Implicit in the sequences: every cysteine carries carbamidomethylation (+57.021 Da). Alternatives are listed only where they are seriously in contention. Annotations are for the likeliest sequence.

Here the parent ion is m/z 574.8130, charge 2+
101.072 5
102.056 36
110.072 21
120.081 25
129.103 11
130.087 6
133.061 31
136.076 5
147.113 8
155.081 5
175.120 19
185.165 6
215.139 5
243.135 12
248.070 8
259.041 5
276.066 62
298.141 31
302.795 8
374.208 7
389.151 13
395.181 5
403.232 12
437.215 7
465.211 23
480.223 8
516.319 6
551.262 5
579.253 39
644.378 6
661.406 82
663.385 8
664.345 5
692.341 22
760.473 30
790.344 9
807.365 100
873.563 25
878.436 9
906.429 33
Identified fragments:
Y immonium	136.08
y1	175.12
a2	248.07
b2	276.07
int(PYL)	374.21
b3	389.15
y5-NH3	644.38
y5	661.41
y6	760.47
y7	873.56
Candidate: DCIVPYLLR
Match probability: 99%
PTMs: only the fixed ones
Chemical formula: C52H85N13O14S
Bonds covered: 4 of 8
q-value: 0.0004

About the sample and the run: Organisms in this study: Mus musculus and Rattus norvegicus. The peptides come from proteins digested with trypsin. These are HCD spectra.